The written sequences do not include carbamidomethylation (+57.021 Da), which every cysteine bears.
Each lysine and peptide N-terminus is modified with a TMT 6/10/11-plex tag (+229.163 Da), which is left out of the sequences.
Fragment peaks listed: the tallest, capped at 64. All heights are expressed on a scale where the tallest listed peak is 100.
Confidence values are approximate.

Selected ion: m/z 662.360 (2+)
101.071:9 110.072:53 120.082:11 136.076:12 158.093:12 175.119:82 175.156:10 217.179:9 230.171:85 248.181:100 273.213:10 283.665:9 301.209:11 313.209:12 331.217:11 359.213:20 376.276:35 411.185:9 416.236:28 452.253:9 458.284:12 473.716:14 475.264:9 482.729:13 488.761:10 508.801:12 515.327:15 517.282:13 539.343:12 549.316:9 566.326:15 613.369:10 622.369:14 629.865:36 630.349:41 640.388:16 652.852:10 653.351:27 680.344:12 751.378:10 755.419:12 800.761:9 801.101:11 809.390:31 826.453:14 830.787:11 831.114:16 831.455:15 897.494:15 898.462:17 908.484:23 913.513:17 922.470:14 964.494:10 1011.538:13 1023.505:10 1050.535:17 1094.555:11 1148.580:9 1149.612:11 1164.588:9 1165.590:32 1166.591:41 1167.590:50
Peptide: ADTYELQVR (99%)
Modifications: only the fixed ones
Elemental formula: C55[13C]4H95N14[15N]O19
Calculated mass: 1322.7033 Da
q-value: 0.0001
Measured neutral mass: 1322.705 Da
Residues whose order the peaks leave open: none
Annotated peaks: 101.071: imm(Q), 136.076: imm(Y), 158.093: y1-NH3, 175.119: y1, 230.171: cleaved tag, 273.213: a1, 301.209: b1, 416.236: b2, 515.327: y4, 517.282: b3, 653.351: p-H2O^2, 680.344: b4, 809.390: b5, 908.484: y7, 922.470: b6, 1023.505: y8, 1050.535: b7, 1149.612: b8

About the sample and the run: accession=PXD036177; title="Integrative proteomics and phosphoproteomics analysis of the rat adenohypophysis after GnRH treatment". This one is from Rattus norvegicus. Sample details: material: adenohypophysis; multiplexed conditions: negative control and GnRH (gonadorelin) treated. Digestion protease: trypsin. Fragmentation: HCD; instrument: Q Exactive HF.